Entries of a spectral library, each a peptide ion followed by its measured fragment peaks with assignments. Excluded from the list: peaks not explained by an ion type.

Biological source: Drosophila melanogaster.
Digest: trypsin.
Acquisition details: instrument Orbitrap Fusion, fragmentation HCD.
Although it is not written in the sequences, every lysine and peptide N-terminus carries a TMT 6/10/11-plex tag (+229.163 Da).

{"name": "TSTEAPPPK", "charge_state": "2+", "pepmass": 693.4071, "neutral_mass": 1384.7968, "Mz": [141.10, 167.12, 169.10, 195.11, 230.17, 303.22, 331.22, 334.22, 376.28, 390.25, 400.24, 418.25, 473.33, 491.30, 501.29, 519.30, 552.37, 570.38, 620.35, 630.33, 648.34, 649.42, 667.43, 684.40, 691.38, 701.37, 719.38, 738.47, 798.42, 816.43, 867.52, 913.48, 968.56, 1055.59], "rel_int": [10, 16, 16, 31, 415, 72, 140, 21, 253, 31, 18, 109, 349, 59, 32, 127, 23, 589, 200, 56, 740, 14, 999, 66, 149, 39, 704, 126, 15, 123, 22, 13, 26, 33], "annotation": ["int AP-CO", "int PP-CO", "int AP", "int PP", "cleaved tag", "a1", "b1", "y4++", "y1", "a2", "b2-H2O", "b2", "y2", "a3", "b3-H2O", "b3", "y3-H2O", "y3", "a4", "b4-H2O", "b4", "y4-H2O", "y4", "precursor-H2O++", "a5", "b5-H2O", "b5", "y5", "b6-H2O", "b6", "y6", "b7", "y7", "y8"]}
Confidence: 0.99

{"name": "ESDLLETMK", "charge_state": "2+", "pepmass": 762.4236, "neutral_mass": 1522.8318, "Mz": [230.17, 316.15, 331.22, 359.21, 376.28, 418.25, 429.23, 446.24, 507.32, 543.26, 561.27, 590.35, 608.36, 646.36, 674.36, 719.40, 737.41, 753.42, 759.45, 787.44, 850.49, 888.49, 898.47, 916.48, 945.57, 963.58, 989.54, 999.52, 1017.53, 1078.60, 1120.58, 1130.56, 1148.57, 1165.64], "rel_int": [676, 29, 172, 262, 349, 45, 13, 90, 193, 32, 999, 16, 340, 55, 402, 42, 263, 88, 67, 328, 183, 55, 14, 357, 12, 241, 30, 84, 154, 50, 15, 33, 52, 112], "annotation": ["cleaved tag", "int SDL", "a1", "b1", "y1", "a2", "int SDLL", "b2", "y2", "b3-H2O", "b3", "y3-H2O", "y3", "a4", "b4", "y4-H2O", "y4", "precursor-H2O++", "a5", "b5", "y5", "a6", "b6-H2O", "b6", "y6-H2O", "y6", "a7", "b7-H2O", "b7", "y7", "a8", "b8-H2O", "b8", "y8"]}
Confidence: 0.99

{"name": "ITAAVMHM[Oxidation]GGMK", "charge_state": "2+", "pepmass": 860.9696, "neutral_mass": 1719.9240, "Mz": [230.17, 244.13, 315.26, 343.20, 343.25, 376.28, 416.31, 444.30, 487.34, 497.33, 507.32, 515.34, 558.38, 564.34, 586.38, 621.36, 657.45, 685.44, 704.40, 768.39, 788.49, 816.48, 828.97, 829.47, 841.45, 905.45, 925.55, 953.54, 972.49, 1036.49, 1036.58, 1037.50, 1071.56, 1093.60, 1142.60, 1150.62, 1213.64, 1214.64, 1314.68, 1315.69], "rel_int": [939, 31, 236, 20, 339, 288, 26, 233, 62, 37, 75, 351, 75, 95, 671, 382, 134, 612, 411, 39, 32, 368, 556, 999, 321, 36, 149, 143, 257, 20, 57, 20, 110, 19, 84, 32, 52, 66, 115, 116], "annotation": ["cleaved tag", "int TAA", "a1", "int TAAV", "b1", "y1", "a2", "b2", "a3", "b3-H2O", "y2", "b3", "a4", "y3", "b4", "y4", "a5", "b5", "y5-CH4SO", "y5", "a6", "b6", "precursor-CH4SO++", "precursor-CH4SO++ isotope", "y6-CH4SO", "y6", "a7", "b7", "y7-CH4SO", "y7", "b8-CH4SO", "y7 isotope", "y8-CH4SO", "b9-CH4SO", "y9-CH4SO", "b10-CH4SO", "y10-CH4SO", "y10-CH4SO isotope", "y11-CH4SO", "y11-CH4SO isotope"]}
Confidence: 0.99

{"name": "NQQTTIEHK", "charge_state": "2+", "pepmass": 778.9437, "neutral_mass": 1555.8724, "Mz": [230.17, 267.11, 316.22, 344.21, 359.25, 376.28, 444.28, 472.27, 495.32, 513.33, 572.34, 583.30, 598.33, 600.33, 624.37, 642.38, 673.38, 683.37, 701.38, 755.46, 769.94, 770.43, 774.43, 784.42, 785.40, 802.43, 838.50, 856.51, 887.52, 897.50, 915.51, 939.55, 957.56, 1016.56, 1026.54, 1027.53, 1044.55, 1067.60, 1068.59, 1085.62, 1153.62, 1164.59, 1181.61, 1196.65, 1213.67], "rel_int": [999, 30, 122, 388, 17, 646, 156, 337, 27, 762, 139, 21, 18, 324, 93, 414, 81, 32, 280, 182, 107, 287, 84, 122, 35, 429, 19, 190, 109, 99, 301, 21, 214, 65, 21, 56, 461, 26, 52, 75, 52, 21, 123, 47, 50], "annotation": ["cleaved tag", "int EH", "a1", "b1", "y1-NH3", "y1", "a2", "b2", "y2-H2O", "y2", "a3", "b3-NH3", "y8-H2O++", "b3", "y3-H2O", "y3", "a4", "b4-H2O", "b4", "y4", "precursor-H2O++", "precursor-NH3++", "a5", "b5-H2O", "b5-NH3", "b5", "y5-H2O", "y5", "a6", "b6-H2O", "b6", "y6-H2O", "y6", "a7", "b7-H2O", "b7-NH3", "b7", "y7-H2O", "y7-NH3", "y7", "a8", "b8-NH3", "b8", "y8-NH3", "y8"]}
Confidence: 0.99